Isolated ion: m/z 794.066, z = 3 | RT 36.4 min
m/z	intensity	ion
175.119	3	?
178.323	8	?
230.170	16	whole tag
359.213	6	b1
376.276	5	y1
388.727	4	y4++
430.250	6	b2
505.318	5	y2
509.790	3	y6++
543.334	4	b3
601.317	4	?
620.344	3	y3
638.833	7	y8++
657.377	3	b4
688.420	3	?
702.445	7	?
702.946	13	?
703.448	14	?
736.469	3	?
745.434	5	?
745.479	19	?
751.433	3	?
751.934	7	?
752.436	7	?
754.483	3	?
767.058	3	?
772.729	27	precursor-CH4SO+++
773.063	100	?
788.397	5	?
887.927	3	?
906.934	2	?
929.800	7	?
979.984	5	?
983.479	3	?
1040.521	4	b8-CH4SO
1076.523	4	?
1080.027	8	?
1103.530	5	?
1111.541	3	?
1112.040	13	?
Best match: (tmt)-EAINQGM(ox)DEELERDEK(tmt) (probable, 90%)
Mods: a TMT 6/10/11-plex tag on the N-terminus, oxidation on M7 and a TMT 6/10/11-plex tag on K16; Elemental formula: C92[13C]8H164N24[15N]2O38S; Calculated mass: 2379.1630 Da; Matched intensity: 26%; Backbone bonds with an ion: 10 of 15; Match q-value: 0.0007; Protein: Pyruvate dehydrogenase E1 component subunit beta, mitochondrial (Pdhb, Q9D051); Location: 37-52; Organism: Mus musculus; Observed mass: 2379.176 Da; Order not fixed by the main ion series: Q5-D8, L11-E12

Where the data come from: The sample was prepared from Mus musculus. Conditions of this sample: strain: C57BL/6J; material: quadriceps muscle; extract: TiO2 phosphopeptide enrichment (acetyl-lysine flow-through); sex: male; mixed groups: young, aged, aged + Corylin, pooled reference. Protein cleavage by trypsin. Note that the instrument was Orbitrap Fusion Lumos.